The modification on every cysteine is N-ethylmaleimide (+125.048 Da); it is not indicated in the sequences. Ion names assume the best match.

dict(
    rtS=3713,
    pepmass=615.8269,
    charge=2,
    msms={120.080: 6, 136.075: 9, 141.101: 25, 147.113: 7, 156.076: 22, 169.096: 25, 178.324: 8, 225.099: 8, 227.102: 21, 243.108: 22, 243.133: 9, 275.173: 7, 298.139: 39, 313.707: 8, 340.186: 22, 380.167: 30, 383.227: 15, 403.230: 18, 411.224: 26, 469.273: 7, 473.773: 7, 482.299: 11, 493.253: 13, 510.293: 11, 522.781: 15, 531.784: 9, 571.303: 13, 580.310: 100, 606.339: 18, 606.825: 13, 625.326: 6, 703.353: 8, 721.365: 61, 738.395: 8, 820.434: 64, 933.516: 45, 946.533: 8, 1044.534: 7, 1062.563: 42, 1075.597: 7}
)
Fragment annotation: 156.08 (y1), 243.11 (y2), 380.17 (y3), 493.25 (y4), 606.34 (y5), 721.37 (y6), 820.43 (y7), 933.52 (y8), 1062.56 (y9), 531.78 (y9²⁺), 580.31 (y10²⁺), 169.10 (b2), 298.14 (b3), 411.22 (b4), 510.29 (b5), 625.33 (b6), 738.40 (b7), 1075.60 (b10), 225.10 (y2-H2O), 703.35 (y6-H2O), 1044.53 (y9-H2O), 522.78 (y9-H2O²⁺), 571.30 (y10-H2O²⁺), 141.10 (a2), 383.23 (a4), 482.30 (a5), 606.83 (precursor-H2O²⁺), 227.10 (int. PE), 243.13 (int. EL), 340.19 (int. PEL)
Rank 1: APELVDLIHSH
Conf.: confident
Modified residues: none
Chemical formula: C55H87N15O17
Mass error: -1.0 ppm
Matched intensity: 89%
Backbone bonds with an ion: 10 of 10
Measured neutral mass: 1229.639 Da
Specificity: one end was not made by the enzyme

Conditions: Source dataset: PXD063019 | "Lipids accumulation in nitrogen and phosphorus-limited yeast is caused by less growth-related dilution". The study covers Yarrowia lipolytica and Rhodotorula toruloides. Sample conditions: strain: IFO0880; material: cells; method: label-free data-dependent acquisition, Orbitrap Fusion Lumos. The protease used was trypsin. The spectra were recorded with HCD fragmentation.